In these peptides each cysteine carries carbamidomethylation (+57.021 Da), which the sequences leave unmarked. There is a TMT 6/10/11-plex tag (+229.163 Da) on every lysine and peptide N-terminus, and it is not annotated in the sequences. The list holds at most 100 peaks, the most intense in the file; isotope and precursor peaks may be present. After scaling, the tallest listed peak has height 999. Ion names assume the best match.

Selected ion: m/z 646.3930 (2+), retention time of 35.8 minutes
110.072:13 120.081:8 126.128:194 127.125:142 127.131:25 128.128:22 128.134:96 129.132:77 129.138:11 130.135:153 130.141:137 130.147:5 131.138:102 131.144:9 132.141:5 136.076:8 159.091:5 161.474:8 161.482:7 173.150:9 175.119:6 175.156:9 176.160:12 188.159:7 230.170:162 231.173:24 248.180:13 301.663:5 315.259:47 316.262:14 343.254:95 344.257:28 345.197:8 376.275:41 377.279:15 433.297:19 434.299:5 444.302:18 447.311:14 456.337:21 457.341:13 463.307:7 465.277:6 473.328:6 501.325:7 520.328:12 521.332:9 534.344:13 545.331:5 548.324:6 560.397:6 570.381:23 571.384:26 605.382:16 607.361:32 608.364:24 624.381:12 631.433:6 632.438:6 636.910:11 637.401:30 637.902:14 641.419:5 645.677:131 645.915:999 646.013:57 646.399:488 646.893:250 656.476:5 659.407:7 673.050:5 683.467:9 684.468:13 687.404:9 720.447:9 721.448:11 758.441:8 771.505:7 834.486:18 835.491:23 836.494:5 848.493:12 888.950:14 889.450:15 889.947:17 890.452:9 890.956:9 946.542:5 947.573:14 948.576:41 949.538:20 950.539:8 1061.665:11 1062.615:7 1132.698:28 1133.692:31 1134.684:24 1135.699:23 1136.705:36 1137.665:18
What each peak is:
reporter ion: 126.128
reporter ion: 127.125
reporter ion: 127.131
reporter ion: 128.128
reporter ion: 128.134
reporter ion: 129.132
reporter ion: 129.138
reporter ion: 130.135
reporter ion: 130.141
reporter ion: 130.147
reporter ion: 131.138
reporter ion: 131.144
reporter ion isotope: 132.141
immonium W: 159.091
whole tag: 230.170
whole tag isotope: 231.173
a1: 315.259
a1 isotope: 316.262
b1: 343.254
b1 isotope: 344.257
y1: 376.275
y1 isotope: 377.279
y2: 433.297
y2 isotope: 434.299
b2: 444.302
a3: 473.328
b3: 501.325
y3: 534.344
y4: 605.382
a4: 659.407
b4: 687.404
b5: 758.441
y7: 949.538
y7 isotope: 950.539
Sequence: LTGWATGK (confidence 99%)
Modified residues: only the fixed ones
Calculated mass: 1290.7702 Da
Mass error: +1.0 ppm
Share of listed intensity explained: 36%
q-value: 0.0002
Likely also present: IINISGSK (2+, m/z 645.41): b2 456.337, y2 463.307, y3 520.328, b3 570.381, y4 607.361, b4 683.467, y5 720.447, y6 834.486, y7 947.573

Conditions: The sample derives from Oceanidesulfovibrio marinus. Sample details: run type: fraction series; strain: CS1; material: cells. Digestion protease: trypsin. Spectra were acquired by HCD fragmentation; the instrument was Q Exactive Plus.